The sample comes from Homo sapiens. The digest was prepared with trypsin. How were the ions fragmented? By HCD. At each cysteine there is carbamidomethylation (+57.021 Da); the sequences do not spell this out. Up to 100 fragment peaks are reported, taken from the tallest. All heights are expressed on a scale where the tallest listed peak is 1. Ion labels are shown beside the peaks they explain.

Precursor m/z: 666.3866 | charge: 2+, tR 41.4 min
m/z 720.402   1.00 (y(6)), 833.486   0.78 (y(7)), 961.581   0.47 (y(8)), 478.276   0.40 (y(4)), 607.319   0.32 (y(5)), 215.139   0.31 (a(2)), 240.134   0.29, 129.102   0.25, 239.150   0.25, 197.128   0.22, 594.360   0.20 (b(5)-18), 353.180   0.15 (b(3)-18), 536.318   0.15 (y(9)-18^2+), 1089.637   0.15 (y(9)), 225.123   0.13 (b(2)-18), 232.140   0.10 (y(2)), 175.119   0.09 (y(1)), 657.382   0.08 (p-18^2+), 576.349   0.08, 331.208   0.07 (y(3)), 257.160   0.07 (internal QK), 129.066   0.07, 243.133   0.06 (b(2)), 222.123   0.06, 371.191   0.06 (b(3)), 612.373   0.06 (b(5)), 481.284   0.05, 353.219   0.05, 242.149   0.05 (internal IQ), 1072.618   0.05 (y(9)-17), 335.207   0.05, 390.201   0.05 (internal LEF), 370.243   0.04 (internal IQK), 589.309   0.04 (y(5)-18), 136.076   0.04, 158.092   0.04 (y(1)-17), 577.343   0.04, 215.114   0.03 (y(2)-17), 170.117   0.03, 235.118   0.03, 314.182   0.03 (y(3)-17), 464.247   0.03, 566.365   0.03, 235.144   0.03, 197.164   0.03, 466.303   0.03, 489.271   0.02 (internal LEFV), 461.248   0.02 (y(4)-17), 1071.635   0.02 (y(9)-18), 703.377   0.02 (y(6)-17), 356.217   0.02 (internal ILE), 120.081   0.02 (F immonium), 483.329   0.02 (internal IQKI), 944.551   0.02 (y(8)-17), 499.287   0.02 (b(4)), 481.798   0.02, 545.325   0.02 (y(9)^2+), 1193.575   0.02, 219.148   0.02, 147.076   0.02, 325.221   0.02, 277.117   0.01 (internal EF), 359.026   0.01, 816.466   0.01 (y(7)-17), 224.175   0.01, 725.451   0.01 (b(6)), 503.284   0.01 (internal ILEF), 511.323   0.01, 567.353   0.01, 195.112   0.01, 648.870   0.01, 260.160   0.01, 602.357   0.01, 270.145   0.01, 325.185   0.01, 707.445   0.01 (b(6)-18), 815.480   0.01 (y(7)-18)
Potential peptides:
1. EIQKILEFVGR: 99%
PTMs: none; Chemical formula: C61H102N16O17; Calculated monoisotopic mass: 1330.7609 Da; Precursor error: -1.7 ppm; Matched intensity: 74%; Cleavages seen: 9 of 10; Observed mass: 1330.759 Da